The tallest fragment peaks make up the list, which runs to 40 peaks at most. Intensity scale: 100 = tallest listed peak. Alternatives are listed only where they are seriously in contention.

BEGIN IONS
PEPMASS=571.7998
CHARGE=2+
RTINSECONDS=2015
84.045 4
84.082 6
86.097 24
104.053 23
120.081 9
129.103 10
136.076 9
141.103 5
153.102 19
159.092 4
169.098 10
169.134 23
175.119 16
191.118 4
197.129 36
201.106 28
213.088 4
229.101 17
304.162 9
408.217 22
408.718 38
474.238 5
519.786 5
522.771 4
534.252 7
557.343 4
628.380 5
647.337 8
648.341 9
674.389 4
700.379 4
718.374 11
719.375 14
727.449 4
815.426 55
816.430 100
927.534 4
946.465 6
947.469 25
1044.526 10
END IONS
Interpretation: VPMPALTEER
Assignment confidence: 99%
PTMs: none
Molecular formula: C49H83N13O16S
Error: +4.3 ppm
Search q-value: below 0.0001
Residues whose order the peaks leave open: V1-P2, T7-E8
Fragment ions: 175.119 [y1] | 304.162 [y2] | 534.252 [y4] | 647.337 [y5] | 718.374 [y6] | 815.426 [y7] | 408.217 [y7++] | 946.465 [y8] | 197.129 [b2] | 169.134 [a2] | 84.045 [E-H2O immonium] | 86.097 [L/I immonium] | 104.053 [M immonium]

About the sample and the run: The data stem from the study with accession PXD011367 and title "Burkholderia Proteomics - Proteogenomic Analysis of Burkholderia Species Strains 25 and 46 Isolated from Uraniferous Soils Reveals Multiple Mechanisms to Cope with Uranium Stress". The sample was taken from Burkholderia sp. H5.7(2011). Sample details: strain: SRS-46; genome: SAMN08567954; material: cells; treatment: uranyl nitrate; dose: 1000 µM uranium; time: 1 day; medium: 4 M medium with 0.04% yeast extract. Enzyme used for proteolysis: trypsin. Which instrument? Q Exactive.